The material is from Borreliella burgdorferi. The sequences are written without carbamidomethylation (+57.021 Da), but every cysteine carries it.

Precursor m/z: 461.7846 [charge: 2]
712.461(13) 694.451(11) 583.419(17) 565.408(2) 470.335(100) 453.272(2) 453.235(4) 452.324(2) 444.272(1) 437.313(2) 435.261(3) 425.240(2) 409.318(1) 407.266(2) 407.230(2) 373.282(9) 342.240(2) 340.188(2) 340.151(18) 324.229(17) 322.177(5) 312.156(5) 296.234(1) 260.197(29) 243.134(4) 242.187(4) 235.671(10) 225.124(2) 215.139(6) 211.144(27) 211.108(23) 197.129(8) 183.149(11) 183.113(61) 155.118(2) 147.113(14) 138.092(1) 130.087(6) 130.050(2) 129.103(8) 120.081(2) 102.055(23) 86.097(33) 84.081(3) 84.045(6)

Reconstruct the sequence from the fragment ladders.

At charge 2+, a precursor m/z of 461.7846 gives a neutral mass of 921.555 Da.

y series, reading in from the C-terminus, initial value water plus a proton (19.018):
y1 147.113: +128.095 = K
y2 260.197: +113.084 = L/I
y3 373.282: +113.085 = L/I
y4 470.335: +97.053 = P
y5 583.419: +113.084 = L/I
y6 712.461: +129.042 = E
MH+ - last y ion: 210.10 = residues left unassigned

Reading the b ions from the N-terminus, with a proton (1.007) as the start:
b? 211.108: +210.101 = residues left unassigned
b? 340.151: +129.043 = E
b? 453.235: +113.084 = L/I

That gives <gap 210.101>ELPLLK; these steps do not settle the rest. Read L as L or I.

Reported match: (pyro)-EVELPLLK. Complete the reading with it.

210.101: (pyro)-EV, 210.100 by calculation
The whole peptide comes to 921.554 Da, against 921.555 measured.

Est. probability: 99%
Peaks accounted for: 84.045 a1; 84.081 immonium K-NH3; 86.097 immonium L/I; 102.055 immonium E; 129.103 y1-H2O; 130.087 y1-NH3; 147.113 y1; 183.113 a2; 183.149 int(LP-CO); 211.108 b2; 211.144 int(LP); 215.139 int(EL-CO); 225.124 int(EL-H2O); 235.671 y4^2; 242.187 y2-H2O; 243.134 int(EL); 260.197 y2; 312.156 a3; 322.177 int(ELP-H2O); 324.229 int(LPL); 340.151 b3; 340.188 int(ELP); 373.282 y3; 425.240 a4; 437.313 int(LPLL); 452.324 y4-H2O; 453.235 b4; 453.272 parent-NH3^2; 470.335 y4; 583.419 y5; 694.451 y6-H2O; 712.461 y6